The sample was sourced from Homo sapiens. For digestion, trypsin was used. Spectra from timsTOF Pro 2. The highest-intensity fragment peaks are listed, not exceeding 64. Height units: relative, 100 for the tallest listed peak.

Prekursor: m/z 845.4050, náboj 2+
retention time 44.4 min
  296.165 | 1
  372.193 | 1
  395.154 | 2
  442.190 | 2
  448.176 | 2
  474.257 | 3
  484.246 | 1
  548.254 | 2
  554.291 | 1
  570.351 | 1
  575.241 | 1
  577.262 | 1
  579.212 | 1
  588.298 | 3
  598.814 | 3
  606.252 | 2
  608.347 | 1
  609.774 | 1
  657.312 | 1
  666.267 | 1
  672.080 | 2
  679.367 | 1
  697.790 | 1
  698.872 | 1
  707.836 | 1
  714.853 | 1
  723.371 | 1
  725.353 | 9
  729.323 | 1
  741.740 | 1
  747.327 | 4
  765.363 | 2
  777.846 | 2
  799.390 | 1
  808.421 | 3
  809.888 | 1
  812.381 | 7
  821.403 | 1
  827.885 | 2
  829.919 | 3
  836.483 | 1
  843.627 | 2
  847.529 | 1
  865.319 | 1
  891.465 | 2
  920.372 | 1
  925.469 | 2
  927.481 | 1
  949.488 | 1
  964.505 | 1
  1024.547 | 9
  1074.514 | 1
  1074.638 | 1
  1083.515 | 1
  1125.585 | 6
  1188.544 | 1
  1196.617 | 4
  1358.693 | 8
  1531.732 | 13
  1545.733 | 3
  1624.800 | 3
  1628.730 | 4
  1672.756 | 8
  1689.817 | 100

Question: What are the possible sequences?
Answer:
1) ASGN[Deamidated]YATVISHNPETK | 95%

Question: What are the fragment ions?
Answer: 442.19 is int NPET | 474.26 is y4+ | 554.29 is y10-H2O++ | 588.30 is y5+ | 598.81 is y11++ | 657.31 is b13++ | 666.27 is b7+ | 725.35 is y6+ | 747.33 is b8-H2O+ | 809.89 is y15++ | 812.38 is y7+ | 925.47 is y8+ | 1024.55 is y9+ | 1125.59 is y10+ | 1196.62 is y11+ | 1531.73 is y14+

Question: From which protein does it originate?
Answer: Large ribosomal subunit protein uL2 (RPL8, P62917), residues 129 to 144.

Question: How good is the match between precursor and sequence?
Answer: The m/z should be 845.4076 in theory, so the error is -3.0 ppm.

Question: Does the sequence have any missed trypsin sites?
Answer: None.

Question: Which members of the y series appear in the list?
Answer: y4, y5, y6, y7, y8, y9, y10, y11, y14 and y15.